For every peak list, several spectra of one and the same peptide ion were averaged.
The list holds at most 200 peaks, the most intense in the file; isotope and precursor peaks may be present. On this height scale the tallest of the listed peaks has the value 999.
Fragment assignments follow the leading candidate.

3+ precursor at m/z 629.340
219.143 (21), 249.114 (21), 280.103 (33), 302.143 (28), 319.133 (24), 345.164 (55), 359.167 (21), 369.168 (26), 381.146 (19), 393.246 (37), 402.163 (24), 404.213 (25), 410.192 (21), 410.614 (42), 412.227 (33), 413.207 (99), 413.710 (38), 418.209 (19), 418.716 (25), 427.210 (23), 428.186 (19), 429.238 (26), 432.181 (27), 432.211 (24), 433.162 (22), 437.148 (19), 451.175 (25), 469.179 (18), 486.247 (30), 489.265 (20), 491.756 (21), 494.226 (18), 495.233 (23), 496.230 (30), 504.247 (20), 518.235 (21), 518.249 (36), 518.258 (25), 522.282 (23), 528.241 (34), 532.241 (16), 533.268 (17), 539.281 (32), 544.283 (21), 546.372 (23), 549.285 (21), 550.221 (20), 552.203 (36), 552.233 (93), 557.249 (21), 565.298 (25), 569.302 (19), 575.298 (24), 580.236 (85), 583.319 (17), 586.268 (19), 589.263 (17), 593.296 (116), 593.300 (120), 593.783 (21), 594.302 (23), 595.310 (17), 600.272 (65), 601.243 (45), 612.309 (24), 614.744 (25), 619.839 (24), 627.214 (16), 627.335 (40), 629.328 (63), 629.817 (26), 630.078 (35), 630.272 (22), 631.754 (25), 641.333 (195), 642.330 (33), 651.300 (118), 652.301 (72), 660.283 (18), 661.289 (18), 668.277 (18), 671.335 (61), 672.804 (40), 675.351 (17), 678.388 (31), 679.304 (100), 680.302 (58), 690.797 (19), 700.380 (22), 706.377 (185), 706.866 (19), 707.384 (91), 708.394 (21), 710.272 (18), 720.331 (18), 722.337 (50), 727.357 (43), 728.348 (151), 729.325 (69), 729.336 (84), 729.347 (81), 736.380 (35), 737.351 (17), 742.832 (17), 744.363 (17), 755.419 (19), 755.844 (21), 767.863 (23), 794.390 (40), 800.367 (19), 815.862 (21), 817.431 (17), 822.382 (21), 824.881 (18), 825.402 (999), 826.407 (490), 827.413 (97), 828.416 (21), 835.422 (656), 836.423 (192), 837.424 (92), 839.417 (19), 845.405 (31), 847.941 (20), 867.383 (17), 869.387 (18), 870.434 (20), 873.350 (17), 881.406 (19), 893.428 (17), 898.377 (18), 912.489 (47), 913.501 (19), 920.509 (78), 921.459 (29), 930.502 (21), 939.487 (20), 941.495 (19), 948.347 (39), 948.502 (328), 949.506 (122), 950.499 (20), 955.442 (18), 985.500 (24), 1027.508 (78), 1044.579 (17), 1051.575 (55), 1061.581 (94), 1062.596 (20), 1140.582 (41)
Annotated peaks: y3+ (393.246); y5+ (671.335); y6+ (728.348); y7+ (825.402); y7++ (413.207); y9+ (1051.575); b5+ (494.226); b6+ (593.300); b7+ (706.377); b8+ (835.422); b8++ (418.209); b9+ (948.502); b10+ (1061.581); b16++ (870.434); y4-NH3+ (539.281); y8-NH3+ (921.459); b6-H2O+ (575.298); b8-H2O+ (817.431); b9-H2O+ (930.502); b10-H2O++ (522.282); a6+ (565.298); a7+ (678.388); a9+ (920.509); prec+++ (629.328); int. AHGD (381.146); int. PGDY (433.162); int. PGDYF (580.236); int. PGDYFV (679.304); y7++ iso1 (413.710); b6+ iso1 (594.302); b6+ iso2 (595.310); int. PGDYFV iso1 (680.302); b7+ iso1 (707.384); b7+ iso2 (708.394); y6+ iso1 (729.347); y7+ iso1 (826.407); y7+ iso2 (827.413); y7+ iso3 (828.416); b8+ iso1 (836.423); b8+ iso2 (837.424); b9+ iso1 (949.506); b9+ iso2 (950.499); b10+ iso1 (1062.596)
Potential peptides:
1) IAHGDVLELIPGDYFVK | 99%
Mods: none
Calculated monoisotopic mass: 1884.9985 Da
Intensity explained: 59%
Bonds covered: 10 of 16
Order not shown by the fragments: I1-D5, D13-Y14, F15-V16

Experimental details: organism=Zea mays. Fragment ions were generated by CID.